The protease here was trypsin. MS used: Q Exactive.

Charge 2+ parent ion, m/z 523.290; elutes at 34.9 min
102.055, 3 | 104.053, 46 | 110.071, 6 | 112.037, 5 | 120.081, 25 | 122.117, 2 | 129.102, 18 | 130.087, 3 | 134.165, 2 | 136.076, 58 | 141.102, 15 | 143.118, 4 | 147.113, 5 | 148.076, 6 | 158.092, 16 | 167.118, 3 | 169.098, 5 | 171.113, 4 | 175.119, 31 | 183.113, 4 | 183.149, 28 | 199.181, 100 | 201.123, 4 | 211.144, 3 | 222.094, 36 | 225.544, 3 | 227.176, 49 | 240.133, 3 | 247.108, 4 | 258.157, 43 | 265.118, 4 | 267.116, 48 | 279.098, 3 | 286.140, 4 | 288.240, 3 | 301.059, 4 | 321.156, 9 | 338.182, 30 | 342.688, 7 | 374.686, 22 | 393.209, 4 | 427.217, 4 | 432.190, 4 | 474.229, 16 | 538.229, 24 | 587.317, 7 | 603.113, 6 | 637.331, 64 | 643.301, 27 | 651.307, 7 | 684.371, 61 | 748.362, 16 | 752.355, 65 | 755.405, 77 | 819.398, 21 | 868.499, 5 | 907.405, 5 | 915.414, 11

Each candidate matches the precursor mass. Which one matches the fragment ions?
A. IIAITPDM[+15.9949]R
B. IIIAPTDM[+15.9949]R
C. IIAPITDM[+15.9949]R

C - IIAPITDM[+15.9949]R. Ion types: b and y; matched: 5 for A, 4 for B and 7 for C.

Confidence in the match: firm, 99%
Fragment matches:
- y1, 175.119
- y4, 538.229
- y5, 651.307
- y6, 748.362
- y6^2, 374.686
- y7, 819.398
- b2, 227.176
- y1-NH3, 158.092
- y2-CH4SO, 258.157
- y4-CH4SO, 474.229
- y5-CH4SO, 587.317
- y6-CH4SO, 684.371
- y6-CH4SO^2, 342.688
- y7-CH4SO, 755.405
- a2, 199.181
- int(PITD), 427.217
- imm. M, 104.053